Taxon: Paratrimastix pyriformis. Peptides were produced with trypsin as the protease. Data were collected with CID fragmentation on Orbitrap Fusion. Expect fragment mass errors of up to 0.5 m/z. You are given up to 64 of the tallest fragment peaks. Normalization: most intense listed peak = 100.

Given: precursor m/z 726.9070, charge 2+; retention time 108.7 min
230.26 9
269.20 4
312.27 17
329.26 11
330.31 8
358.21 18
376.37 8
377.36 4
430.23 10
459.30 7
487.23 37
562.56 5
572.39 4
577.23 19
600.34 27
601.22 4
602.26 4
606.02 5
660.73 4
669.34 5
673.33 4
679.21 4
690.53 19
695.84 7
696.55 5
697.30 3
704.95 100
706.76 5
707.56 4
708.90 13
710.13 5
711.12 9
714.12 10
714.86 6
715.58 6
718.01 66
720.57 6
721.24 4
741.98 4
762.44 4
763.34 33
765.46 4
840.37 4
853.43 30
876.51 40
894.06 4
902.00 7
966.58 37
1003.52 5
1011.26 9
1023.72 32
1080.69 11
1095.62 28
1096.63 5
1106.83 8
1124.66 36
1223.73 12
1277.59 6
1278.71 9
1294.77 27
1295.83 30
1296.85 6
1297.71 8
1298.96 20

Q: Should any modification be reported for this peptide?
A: Yes, it carries a TMT 6/10/11-plex tag on the N-terminus.

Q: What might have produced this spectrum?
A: [TMT6plex]-QELYLFTPGR [99%]

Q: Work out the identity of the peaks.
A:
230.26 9 unassigned
269.20 4 unassigned
312.27 17 y3-NH3+
329.26 11 y3+
330.31 8 unassigned
358.21 18 b1+
376.37 8 unassigned
377.36 4 unassigned
430.23 10 y4+
459.30 7 a2+
487.23 37 b2+
562.56 5 unassigned
572.39 4 a3+
577.23 19 y5+
600.34 27 b3+
601.22 4 b3+ iso1
602.26 4 unassigned
606.02 5 unassigned
660.73 4 unassigned
669.34 5 unassigned
673.33 4 y6-NH3+
679.21 4 unassigned
690.53 19 y6+
695.84 7 unassigned
696.55 5 unassigned
697.30 3 unassigned
704.95 100 unassigned
706.76 5 unassigned
707.56 4 unassigned
708.90 13 unassigned
710.13 5 unassigned
711.12 9 unassigned
714.12 10 unassigned
714.86 6 unassigned
715.58 6 unassigned
718.01 66 p-H2O++
720.57 6 unassigned
721.24 4 unassigned
741.98 4 unassigned
762.44 4 unassigned
763.34 33 b4+
765.46 4 unassigned
840.37 4 unassigned
853.43 30 y7+
876.51 40 b5+
894.06 4 unassigned
902.00 7 unassigned
966.58 37 y8+
1003.52 5 unassigned
1011.26 9 unassigned
1023.72 32 b6+
1080.69 11 unassigned
1095.62 28 y9+
1096.63 5 unassigned
1106.83 8 unassigned
1124.66 36 b7+
1223.73 12 unassigned
1277.59 6 unassigned
1278.71 9 b9+
1294.77 27 unassigned
1295.83 30 unassigned
1296.85 6 unassigned
1297.71 8 unassigned
1298.96 20 unassigned